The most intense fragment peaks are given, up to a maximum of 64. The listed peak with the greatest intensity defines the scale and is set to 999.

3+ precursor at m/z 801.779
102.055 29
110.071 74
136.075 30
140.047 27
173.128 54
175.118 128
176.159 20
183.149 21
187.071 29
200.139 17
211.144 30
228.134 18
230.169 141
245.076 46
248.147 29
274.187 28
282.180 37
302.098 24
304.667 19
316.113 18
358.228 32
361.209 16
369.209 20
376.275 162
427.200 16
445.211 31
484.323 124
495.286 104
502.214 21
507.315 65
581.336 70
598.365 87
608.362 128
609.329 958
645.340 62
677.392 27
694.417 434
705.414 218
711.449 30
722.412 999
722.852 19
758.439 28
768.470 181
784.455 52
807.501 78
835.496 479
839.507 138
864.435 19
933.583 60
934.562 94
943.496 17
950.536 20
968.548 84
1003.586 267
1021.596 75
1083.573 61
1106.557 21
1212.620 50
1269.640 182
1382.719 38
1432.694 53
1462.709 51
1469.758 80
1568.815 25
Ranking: {"[+229.1629]-QHNILVSIGEDEAGINPLVR": "near certain, 99%"}
Modifications: a TMT 6/10/11-plex tag on the N-terminus | Theoretical neutral mass: 2402.3121 Da | Share of listed intensity explained: 81% | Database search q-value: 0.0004 | Species: Nematostella vectensis | Observed mass: 2402.315 Da
Marked peaks: 102.055 [immonium E], 110.071 [immonium H], 175.118 [y1], 183.149 [int(PL-28)], 187.071 [int(GE)], 200.139 [int(NI-28)], 211.144 [int(PL)], 228.134 [int(NI)], 230.169 [tag ion], 245.076 [int(ED)], 248.147 [b2^2+], 274.187 [y2], 302.098 [int(GED)], 316.113 [int(DEA)], 358.228 [b1], 484.323 [y4], 495.286 [b2], 581.336 [a3], 598.365 [y5], 609.329 [b3], 694.417 [y6-17], 711.449 [y6], 722.412 [b4], 768.470 [y7], 807.501 [a5], 835.496 [b5], 839.507 [y8], 934.562 [b6], 950.536 [y9-18], 968.548 [y9], 1003.586 [b7-18], 1021.596 [b7], 1083.573 [y10], 1212.620 [y11], 1269.640 [y12], 1382.719 [y13], 1469.758 [y14], 1568.815 [y15]

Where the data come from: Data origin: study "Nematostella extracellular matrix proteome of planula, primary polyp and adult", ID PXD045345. Species: Nematostella vectensis. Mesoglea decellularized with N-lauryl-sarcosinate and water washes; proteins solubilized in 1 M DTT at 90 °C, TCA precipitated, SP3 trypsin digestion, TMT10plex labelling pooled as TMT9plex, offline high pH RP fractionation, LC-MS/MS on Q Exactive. Conditions of this sample: material: decellularized mesoglea (extracellular matrix). The sample was digested using trypsin. Which instrument? Q Exactive.